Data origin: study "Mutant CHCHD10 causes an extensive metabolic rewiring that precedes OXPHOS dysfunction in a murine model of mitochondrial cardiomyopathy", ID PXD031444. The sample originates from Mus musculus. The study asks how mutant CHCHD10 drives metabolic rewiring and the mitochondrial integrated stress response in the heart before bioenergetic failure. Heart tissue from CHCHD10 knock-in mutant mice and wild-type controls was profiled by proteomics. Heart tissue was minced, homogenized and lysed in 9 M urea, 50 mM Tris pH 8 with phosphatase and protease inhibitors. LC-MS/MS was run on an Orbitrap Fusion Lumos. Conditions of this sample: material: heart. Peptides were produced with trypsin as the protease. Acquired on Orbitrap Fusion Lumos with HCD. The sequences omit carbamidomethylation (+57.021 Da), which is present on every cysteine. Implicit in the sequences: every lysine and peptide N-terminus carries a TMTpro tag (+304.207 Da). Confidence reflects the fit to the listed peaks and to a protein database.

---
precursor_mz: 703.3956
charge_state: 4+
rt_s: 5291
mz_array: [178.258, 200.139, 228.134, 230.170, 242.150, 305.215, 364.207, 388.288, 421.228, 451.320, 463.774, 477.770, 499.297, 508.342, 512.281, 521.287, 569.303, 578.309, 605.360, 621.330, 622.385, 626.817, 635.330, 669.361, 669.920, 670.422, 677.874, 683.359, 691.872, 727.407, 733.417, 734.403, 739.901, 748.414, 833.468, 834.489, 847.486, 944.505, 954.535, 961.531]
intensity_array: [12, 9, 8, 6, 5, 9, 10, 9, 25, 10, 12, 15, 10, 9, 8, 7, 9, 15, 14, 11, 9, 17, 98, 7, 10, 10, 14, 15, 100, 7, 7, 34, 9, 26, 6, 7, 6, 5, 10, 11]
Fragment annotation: int NI-CO (200.139) | int NI (228.134) | int IGA (242.150) | whole tag (305.215) | b4++ (364.207) | b5++ (421.228) | y1 (451.320) | b6++ (477.770) | b2 (499.297) | y2 (508.342) | b7-H2O++ (512.281) | b7++ (521.287) | b8-H2O++ (569.303) | b8++ (578.309) | y3 (605.360) | b9-NH3++ (626.817) | b9++ (635.330) | b10-NH3++ (683.359) | b10++ (691.872) | b4 (727.407) | y4 (734.403) | b11-NH3++ (739.901) | b11++ (748.414) | b13++ (833.468) | y5 (847.486) | y6-NH3 (944.505) | b6 (954.535) | y6 (961.531)
Peptide candidates:
  GHLDNISNNLLIGAINIEN[Ammonia-loss]GK (confidence 0.60)
  GHLDNISNNLLIGAIN[Ammonia-loss]IENGK (confidence 0.10)
  other (confidence 0.30)
Positional isomers that this scan does not fully resolve.
Observed mass: 2809.553 Da